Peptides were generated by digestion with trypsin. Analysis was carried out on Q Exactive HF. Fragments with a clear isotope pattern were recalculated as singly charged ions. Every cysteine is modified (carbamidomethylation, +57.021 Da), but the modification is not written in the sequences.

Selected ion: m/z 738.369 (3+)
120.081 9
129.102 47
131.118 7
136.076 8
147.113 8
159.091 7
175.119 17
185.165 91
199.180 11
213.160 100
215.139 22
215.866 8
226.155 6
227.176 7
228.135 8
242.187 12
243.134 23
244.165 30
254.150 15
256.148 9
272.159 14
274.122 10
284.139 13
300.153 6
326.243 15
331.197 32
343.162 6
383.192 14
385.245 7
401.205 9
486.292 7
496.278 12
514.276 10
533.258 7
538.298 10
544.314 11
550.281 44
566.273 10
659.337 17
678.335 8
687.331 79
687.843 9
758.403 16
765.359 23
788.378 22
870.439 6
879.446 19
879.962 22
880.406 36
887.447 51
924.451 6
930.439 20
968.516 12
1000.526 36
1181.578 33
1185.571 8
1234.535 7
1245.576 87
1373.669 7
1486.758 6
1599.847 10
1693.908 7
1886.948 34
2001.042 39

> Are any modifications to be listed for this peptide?
No, nothing to report.

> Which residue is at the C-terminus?
K (lysine).

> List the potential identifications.
LCEEKGVNPWIEVDGGVSPK - very high

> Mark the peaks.
129.102 is y1-H2O, 147.113 is y1, 159.091 is W immonium, 226.155 is y2-H2O, 244.165 is y2, 274.122 is b2, 331.197 is y3, 544.314 is y6, 659.337 is y7, 758.403 is y8, 887.447 is y9, 930.439 is b8, 1000.526 is y10

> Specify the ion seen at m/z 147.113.
m/z 147.113 is assigned as y1, that is, the last residue (K), charge 1+.